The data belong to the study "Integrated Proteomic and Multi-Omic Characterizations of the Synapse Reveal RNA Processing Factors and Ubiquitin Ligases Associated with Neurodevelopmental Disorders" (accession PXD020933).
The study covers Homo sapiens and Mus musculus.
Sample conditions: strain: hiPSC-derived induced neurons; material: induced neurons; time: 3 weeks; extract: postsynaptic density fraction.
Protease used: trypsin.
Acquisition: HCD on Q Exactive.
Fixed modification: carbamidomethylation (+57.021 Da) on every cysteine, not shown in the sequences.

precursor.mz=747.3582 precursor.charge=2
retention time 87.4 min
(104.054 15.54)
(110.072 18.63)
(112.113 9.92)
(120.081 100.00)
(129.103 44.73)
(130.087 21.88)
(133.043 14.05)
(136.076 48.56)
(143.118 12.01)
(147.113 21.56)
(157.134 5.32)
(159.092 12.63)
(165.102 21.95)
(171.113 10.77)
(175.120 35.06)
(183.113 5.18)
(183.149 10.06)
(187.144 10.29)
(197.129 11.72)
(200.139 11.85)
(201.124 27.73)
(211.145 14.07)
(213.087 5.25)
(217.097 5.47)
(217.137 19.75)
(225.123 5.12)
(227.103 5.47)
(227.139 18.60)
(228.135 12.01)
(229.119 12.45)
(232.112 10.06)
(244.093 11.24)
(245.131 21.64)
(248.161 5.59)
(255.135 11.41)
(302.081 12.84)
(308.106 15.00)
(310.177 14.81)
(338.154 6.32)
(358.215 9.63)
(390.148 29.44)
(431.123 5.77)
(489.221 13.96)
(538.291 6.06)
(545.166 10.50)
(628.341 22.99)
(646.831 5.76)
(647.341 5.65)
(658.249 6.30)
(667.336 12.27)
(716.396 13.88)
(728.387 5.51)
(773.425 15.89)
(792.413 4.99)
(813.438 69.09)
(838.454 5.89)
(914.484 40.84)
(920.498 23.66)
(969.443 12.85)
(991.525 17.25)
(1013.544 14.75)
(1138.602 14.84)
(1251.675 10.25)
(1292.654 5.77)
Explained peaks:
ion	m/z
y1 +K	147.11
y2 +T	248.16
y7	813.44
y8 +T	914.48
y9 +V	1013.54
y1-H2O	129.10
y1-NH3	130.09
immonium M	104.05
immonium F	120.08
immonium C(cam)	133.04
Best candidate: [+42.0106]-MFCVTPPELETK [0.99]
Molecular formula: C66H104N14O21S2
Calculated monoisotopic mass: 1492.6942 Da
Precursor error: +5.1 ppm
Explained intensity: 33%
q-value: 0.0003
Observed mass: 1492.702 Da
Residues the ladder does not order: M1-C3, P6-E10